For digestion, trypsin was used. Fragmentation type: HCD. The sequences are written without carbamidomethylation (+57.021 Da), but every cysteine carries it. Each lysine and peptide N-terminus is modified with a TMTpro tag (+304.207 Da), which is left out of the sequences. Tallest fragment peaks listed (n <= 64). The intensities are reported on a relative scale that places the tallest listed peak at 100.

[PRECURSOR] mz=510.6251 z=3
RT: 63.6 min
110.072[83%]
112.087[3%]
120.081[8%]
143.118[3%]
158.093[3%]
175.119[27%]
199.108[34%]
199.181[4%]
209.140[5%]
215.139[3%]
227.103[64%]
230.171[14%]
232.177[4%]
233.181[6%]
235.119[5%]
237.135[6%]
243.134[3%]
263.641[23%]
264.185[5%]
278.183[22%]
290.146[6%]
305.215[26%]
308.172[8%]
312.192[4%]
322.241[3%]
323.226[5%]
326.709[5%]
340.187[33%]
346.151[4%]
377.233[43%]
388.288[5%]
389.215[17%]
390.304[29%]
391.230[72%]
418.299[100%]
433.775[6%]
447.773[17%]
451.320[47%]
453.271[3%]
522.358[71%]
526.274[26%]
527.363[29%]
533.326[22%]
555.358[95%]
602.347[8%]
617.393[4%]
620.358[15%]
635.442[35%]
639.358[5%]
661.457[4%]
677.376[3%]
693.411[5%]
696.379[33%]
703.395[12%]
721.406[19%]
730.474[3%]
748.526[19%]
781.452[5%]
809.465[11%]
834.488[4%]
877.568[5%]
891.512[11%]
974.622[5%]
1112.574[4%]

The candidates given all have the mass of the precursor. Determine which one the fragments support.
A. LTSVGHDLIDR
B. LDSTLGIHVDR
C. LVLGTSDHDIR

B
The number of matched b and y ions is 4 for A, 15 for B and 3 for C.

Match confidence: confident, 99%
Matched peaks: 110.072 = H immonium, 112.087 = R-NH3 immonium, 158.093 = y1-NH3, 175.119 = y1, 263.641 = y4++, 290.146 = y2, 305.215 = whole tag, 308.172 = GIH internal, 389.215 = y3, 390.304 = a1, 418.299 = b1, 526.274 = y4, 533.326 = b2, 602.347 = b3-H2O, 620.358 = b3, 639.358 = y5, 693.411 = a4, 696.379 = y6, 703.395 = b4-H2O, 721.406 = b4, 809.465 = y7, 834.488 = b5, 891.512 = b6, 1112.574 = y10
Apparently also in the isolation window: IHPELLAK (3+), giving 451.320 = y1, 522.358 = y2, 555.358 = b2, 635.442 = y3, 748.526 = y4, 781.452 = b4, 877.568 = y5, 974.622 = y6